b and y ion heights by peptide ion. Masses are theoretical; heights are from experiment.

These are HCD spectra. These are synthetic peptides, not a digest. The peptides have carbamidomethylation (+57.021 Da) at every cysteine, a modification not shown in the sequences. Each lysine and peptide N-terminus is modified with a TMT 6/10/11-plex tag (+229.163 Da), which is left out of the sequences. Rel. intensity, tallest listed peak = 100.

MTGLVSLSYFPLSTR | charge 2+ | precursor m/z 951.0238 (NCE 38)
175.12|97 "y1"
276.17|12 "y2"
361.21|100 "b1"
363.20|18 "y3"
462.26|33 "b2"
519.28|63 "b3"
573.34|55 "y5"
632.36|96 "b4"
720.40|33 "y6"
731.43|77 "b5"
818.46|60 "b6"
931.55|34 "b7"
970.50|45 "y8"
1018.58|40 "b8"
1083.58|30 "y9"
1170.62|55 "y10"
1181.64|22 "b9"
1269.68|30 "y11"
1439.79|15 "y13"
1540.84|29 "y14"

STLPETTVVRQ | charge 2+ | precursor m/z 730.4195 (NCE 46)
147.08|11 "y1"
303.18|5 "y2"
317.20|37 "b1"
402.25|6 "y3"
418.25|66 "b2"
501.31|5 "y4"
531.33|100 "b3"
602.36|4 "y5"
703.41|13 "y6"
757.43|31 "b5"
832.45|4 "y7"
858.48|14 "b6"
929.51|16 "y8"
959.52|8 "b7"
1042.59|4 "y9"
1058.59|3 "b8"
1143.64|3 "y10"
1157.66|2 "b9"

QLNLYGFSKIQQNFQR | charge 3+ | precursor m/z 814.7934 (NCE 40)
120.08|33 "Imm-F"
175.12|65 "y1"
303.18|11 "y2"
358.23|100 "b1"
450.25|12 "y3"
471.31|37 "b2"
564.29|11 "y4"
585.36|88 "b3"
645.88|6 "y8++"
689.39|10 "y9++"
692.35|14 "y5"
698.44|53 "b4"
755.45|26 "b9++"
762.93|6 "y10++"
791.44|12 "y11++"
811.99|12 "b10++"
820.41|27 "y6"
861.50|21 "b5"
872.97|14 "y12++"
876.02|14 "b11++"
918.52|27 "b6"
929.51|11 "y13++"
933.49|20 "y7"
940.05|6 "b12++"
986.53|13 "y14++"
997.07|12 "b13++"
1043.08|11 "y15++"
1065.59|12 "b7"
1134.63|18 "b15++"
1152.63|12 "b8"
1290.75|7 "y8"
1377.78|12 "y9"
1581.87|15 "y11"
1744.93|6 "y12"

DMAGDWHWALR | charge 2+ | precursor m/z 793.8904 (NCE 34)
175.12|33 "y1"
288.20|6 "y2"
345.20|41 "b1"
359.24|11 "y3"
476.24|18 "b2"
521.73|35 "b7++"
545.32|11 "y4"
547.27|12 "b3"
604.30|5 "b4"
614.77|23 "b8++"
650.29|33 "b9++"
682.38|8 "y5"
706.83|6 "b10++"
719.32|100 "b5"
868.46|91 "y6"
905.40|31 "b6"
983.48|5 "y7"
1040.51|9 "y8"
1042.46|20 "b7"
1111.54|16 "y9"
1228.54|5 "b8"
1242.58|25 "y10"
1412.66|9 "b10"

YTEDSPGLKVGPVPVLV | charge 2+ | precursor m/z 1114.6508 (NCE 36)
231.17|18 "y2"
330.24|2 "y3"
393.23|24 "b1"
427.29|29 "y4"
494.28|10 "b2"
623.32|11 "b3"
625.43|5 "y10++"
680.43|2 "y7"
725.40|64 "b9++"
738.35|76 "b4"
774.94|43 "b10++"
803.45|64 "b11++"
825.38|21 "b5"
851.97|23 "b12++"
901.51|100 "b13++"
922.44|1 "b6"
950.04|6 "b14++"
979.46|6 "b7"
999.57|29 "b15++"
1056.11|9 "b16++"
1092.54|8 "b8"
1136.76|3 "y9"
1306.87|1 "y11"
1403.92|4 "y12"
1449.80|9 "b9"
1490.95|4 "y13"
1548.87|5 "b10"
1605.89|4 "b11"
1802.01|2 "b13"

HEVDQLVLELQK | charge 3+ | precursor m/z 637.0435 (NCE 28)
252.67|3 "y2++"
309.21|6 "y3++"
355.69|2 "b4++"
373.73|1 "y4++"
376.28|34 "y1"
419.72|66 "b5++"
430.28|3 "y5++"
476.26|100 "b6++"
479.81|1 "y6++"
496.27|1 "b2"
504.33|52 "y2"
525.79|54 "b7++"
582.33|17 "b8++"
595.34|2 "b3"
617.42|30 "y3"
646.86|22 "b9++"
710.37|4 "b4"
746.46|20 "y4"
838.43|9 "b5"
859.55|16 "y5"
951.51|9 "b6"
958.61|3 "y6"
1050.58|9 "b7"
1163.66|2 "b8"
1292.70|1 "b9"

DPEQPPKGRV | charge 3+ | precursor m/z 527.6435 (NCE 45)
118.09|2 "y1"
274.19|3 "y2"
331.21|2 "y3"
345.20|100 "b1"
393.26|2 "y5++"
441.79|18 "y6++"
505.82|6 "y7++"
570.34|9 "y8++"
571.29|42 "b3"
618.87|53 "y9++"
625.86|1 "b7++"
654.37|5 "b8++"
699.35|20 "b4"
785.52|7 "y5"
882.57|15 "y6"
1010.63|2 "y7"
1139.67|2 "y8"

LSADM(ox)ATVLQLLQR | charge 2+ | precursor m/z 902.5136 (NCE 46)
175.12|100 "y1"
303.18|20 "y2"
343.25|86 "b1"
416.26|18 "y3"
430.29|60 "b2"
501.32|30 "b3"
529.35|15 "y4"
616.35|98 "b4"
657.40|10 "y5"
763.39|8 "b5"
834.42|5 "b6"
869.56|32 "y7"
935.47|5 "b7"
1034.54|2 "b8"
1041.64|19 "y9"

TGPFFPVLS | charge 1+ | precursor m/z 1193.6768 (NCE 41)
219.13|5 "y2"
331.22|81 "b1"
388.24|100 "b2"
415.26|4 "y4"
485.29|22 "b3"
632.36|90 "b4"
779.43|32 "b5"
876.48|5 "b6"
975.55|1 "b7"

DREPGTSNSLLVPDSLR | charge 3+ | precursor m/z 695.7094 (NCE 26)
175.12|17 "y1"
294.16|8 "y5++"
315.67|25 "b3++"
375.24|75 "y3"
543.77|17 "b8++"
587.31|83 "y5"
630.34|8 "b3"
643.83|67 "b10++"
700.37|92 "b11++"
749.91|100 "b12++"
799.47|42 "y7"
855.95|67 "b14++"
912.55|8 "y8"

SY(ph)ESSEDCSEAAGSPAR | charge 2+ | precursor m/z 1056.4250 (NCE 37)
175.12|42 "y1"
317.20|38 "b1"
343.21|42 "y3"
430.24|13 "y4"
487.26|30 "y5"
558.30|32 "y6"
560.23|13 "b2"
629.34|55 "y7"
689.27|31 "b3"
758.38|7 "y8"
776.31|14 "b4"
845.41|11 "y9"
863.34|8 "b5"
992.38|24 "b6"
1005.44|100 "y10"
1107.41|63 "b7"
1120.47|30 "y11"
1249.51|9 "y12"
1267.44|6 "b8"
1336.54|20 "y13"
1423.58|23 "y14"
1483.51|17 "b10"
1552.62|7 "y15"
1554.55|13 "b11"
1625.59|7 "b12"

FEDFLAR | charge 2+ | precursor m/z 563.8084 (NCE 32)
175.12|63 "y1"
246.16|4 "y2"
359.24|3 "y3"
377.24|9 "b1"
506.31|91 "y4"
621.31|100 "b3"
750.38|9 "y6"
768.38|38 "b4"
881.46|30 "b5"
952.50|21 "b6"

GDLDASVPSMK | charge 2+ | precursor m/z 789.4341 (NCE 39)
287.19|12 "b1"
376.28|42 "y1"
402.22|78 "b2"
507.32|18 "y2"
515.30|12 "b3"
594.35|9 "y3"
630.33|82 "b4"
691.40|100 "y4"
701.37|26 "b5"
788.40|57 "b6"
877.50|6 "y6"
887.47|19 "b7"
948.54|9 "y7"
1063.57|3 "y8"
1071.55|2 "b9"
1176.65|2 "y9"
1202.59|1 "b10"